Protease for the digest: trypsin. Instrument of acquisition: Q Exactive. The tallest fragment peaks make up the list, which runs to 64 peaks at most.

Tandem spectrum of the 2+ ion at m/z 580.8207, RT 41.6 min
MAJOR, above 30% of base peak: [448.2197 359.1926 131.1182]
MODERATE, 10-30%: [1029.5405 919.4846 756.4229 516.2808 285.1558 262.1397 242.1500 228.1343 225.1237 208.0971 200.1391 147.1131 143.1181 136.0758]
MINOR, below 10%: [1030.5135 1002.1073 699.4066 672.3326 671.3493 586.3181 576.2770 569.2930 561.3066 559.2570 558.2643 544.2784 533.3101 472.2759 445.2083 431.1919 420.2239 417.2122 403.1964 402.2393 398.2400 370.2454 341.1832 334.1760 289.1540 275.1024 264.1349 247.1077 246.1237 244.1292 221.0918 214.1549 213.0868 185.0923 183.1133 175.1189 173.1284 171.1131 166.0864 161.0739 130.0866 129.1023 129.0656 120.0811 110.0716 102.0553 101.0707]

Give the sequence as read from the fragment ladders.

The precursor ion at m/z 580.8207 carries charge 2+, so its neutral mass is 1159.627 Da.

Here is the y series, read from the C-terminus and starting from water plus a proton (19.018):
y1 147.1131: +128.0953 = K
y2 262.1397: +115.0266 = D
y3 359.1926: +97.0529 = P
y4 472.2759: +113.0833 = L/I
y5 586.3181: +114.0422 = N
y6 699.4066: +113.0885 = L/I
y7 756.4229: +57.0163 = G
y8 919.4846: +163.0617 = Y
From the final y ion to the full peptide (MH+): 241.15 = a gap consistent with L/I + Q

Result: <241.15>YGLNLPDK, incomplete where a mass is shown. I and L are not distinguished.

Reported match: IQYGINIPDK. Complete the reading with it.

Gap 241.15 -> IQ (241.143)
Calculated mass 1159.624 Da; observed 1159.627 Da.

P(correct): 0.99
Fragment assignments:
101.07 → imm. Q
129.10 → y1-18
130.09 → y1-17
136.08 → imm. Y
143.12 → int. GI-28
147.11 → y1
171.11 → int. GI
185.09 → int. PD-28
200.14 → int. IN-28
213.09 → int. PD
214.15 → a2
221.09 → int. YG
225.12 → b2-17
228.13 → int. IN
242.15 → b2
244.13 → y2-18
262.14 → y2
285.16 → int. GIN
334.18 → int. YGI
341.18 → y3-18
359.19 → y3
398.24 → int. GINI
445.21 → b4-17
448.22 → int. YGIN
472.28 → y4
569.29 → y5-17
586.32 → y5
671.35 → b6-18
672.33 → b6-17
699.41 → y6
756.42 → y7
919.48 → y8
1029.54 → y9-18
1030.51 → y9-17